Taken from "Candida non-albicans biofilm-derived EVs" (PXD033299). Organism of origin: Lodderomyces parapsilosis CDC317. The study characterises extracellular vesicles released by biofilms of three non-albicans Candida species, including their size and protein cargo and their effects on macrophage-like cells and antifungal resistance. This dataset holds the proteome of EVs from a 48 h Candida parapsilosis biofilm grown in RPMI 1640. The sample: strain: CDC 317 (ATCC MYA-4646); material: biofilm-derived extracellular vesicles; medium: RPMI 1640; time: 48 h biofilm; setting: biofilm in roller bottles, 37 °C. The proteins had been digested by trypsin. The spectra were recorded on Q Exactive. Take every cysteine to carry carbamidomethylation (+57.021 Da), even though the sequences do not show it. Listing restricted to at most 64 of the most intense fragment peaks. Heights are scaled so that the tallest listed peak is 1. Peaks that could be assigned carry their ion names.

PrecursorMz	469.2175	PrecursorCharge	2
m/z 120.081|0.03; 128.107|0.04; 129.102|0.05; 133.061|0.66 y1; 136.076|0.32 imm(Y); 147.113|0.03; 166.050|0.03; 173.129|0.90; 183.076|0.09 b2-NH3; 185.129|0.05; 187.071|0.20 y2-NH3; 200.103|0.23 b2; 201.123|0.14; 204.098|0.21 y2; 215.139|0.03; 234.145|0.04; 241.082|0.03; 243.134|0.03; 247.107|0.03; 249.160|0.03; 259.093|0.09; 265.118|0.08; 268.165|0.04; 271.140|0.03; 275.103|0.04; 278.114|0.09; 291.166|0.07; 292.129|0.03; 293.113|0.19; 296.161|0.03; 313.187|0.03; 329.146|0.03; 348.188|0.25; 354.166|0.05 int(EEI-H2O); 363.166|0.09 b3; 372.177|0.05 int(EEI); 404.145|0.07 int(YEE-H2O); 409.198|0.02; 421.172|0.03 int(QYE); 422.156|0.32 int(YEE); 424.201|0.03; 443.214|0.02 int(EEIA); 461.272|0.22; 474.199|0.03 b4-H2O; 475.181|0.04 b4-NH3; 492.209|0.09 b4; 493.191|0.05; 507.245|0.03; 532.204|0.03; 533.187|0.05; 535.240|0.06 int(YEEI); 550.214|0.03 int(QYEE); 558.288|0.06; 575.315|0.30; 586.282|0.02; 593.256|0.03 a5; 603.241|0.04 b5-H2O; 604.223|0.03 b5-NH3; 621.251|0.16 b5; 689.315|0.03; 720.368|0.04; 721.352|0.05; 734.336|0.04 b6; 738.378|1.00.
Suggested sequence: AQYEEIAN
Confidence: 99%
Mods: none
Formula: C40H60N10O16
Theoretical neutral mass: 936.4189 Da
Bonds covered: 6 of 7
Species: Homo sapiens
Measured neutral mass: 936.420 Da
Specificity: one end was not made by the enzyme
Order not shown by the fragments: A1-Q2